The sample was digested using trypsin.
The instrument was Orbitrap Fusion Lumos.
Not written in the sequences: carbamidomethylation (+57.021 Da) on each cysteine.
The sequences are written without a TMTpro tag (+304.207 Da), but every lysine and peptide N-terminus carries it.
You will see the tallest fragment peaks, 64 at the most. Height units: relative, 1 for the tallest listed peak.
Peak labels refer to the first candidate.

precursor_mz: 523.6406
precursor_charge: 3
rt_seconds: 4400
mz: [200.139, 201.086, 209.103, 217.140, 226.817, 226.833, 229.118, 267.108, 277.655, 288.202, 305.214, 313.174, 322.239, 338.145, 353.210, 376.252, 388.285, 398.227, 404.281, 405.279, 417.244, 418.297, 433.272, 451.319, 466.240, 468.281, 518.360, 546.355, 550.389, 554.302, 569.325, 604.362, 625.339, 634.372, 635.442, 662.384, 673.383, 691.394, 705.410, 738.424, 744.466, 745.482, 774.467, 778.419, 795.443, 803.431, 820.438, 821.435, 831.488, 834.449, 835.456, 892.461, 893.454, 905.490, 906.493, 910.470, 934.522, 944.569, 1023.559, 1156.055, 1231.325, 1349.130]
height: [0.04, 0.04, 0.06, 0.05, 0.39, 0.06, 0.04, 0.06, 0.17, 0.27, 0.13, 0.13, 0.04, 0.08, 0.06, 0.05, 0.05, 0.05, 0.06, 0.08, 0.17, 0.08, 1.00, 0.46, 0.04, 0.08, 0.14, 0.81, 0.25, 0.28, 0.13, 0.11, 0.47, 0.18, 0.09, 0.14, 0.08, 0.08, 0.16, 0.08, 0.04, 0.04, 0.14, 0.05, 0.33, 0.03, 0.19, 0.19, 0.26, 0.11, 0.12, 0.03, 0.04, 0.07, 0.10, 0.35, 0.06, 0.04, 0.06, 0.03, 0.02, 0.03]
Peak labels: 288.202 = y2 +LR | 417.244 = y3 +E | 554.302 = y4 +H | 277.655 = y4²⁺ | 625.339 = y5 +A | 313.174 = y5²⁺ | 738.424 = y6 +I | 795.443 = y7 +G | 398.227 = y7²⁺ | 910.470 = y8 +D | 1023.559 = y9 +I | 433.272 = b1 +Q | 546.355 = b2 +L | 774.467 = b4 +ID | 831.488 = b5 +G | 944.569 = b6 +I | 778.419 = y7-NH3 | 892.461 = y8-H2O | 405.279 = a1 | 518.360 = a2 | 209.103 = int(AH) | 229.118 = int(ID) | 267.108 = int(HE) | 338.145 = int(AHE) | 305.214 = cleaved tag
Top hit: QLIDGIAHELR, 0.99
Calculated monoisotopic mass: 1567.9007 Da
Precursor mass error: -0.5 ppm
Share of listed intensity explained: 58%
Bond coverage: 9 of 10
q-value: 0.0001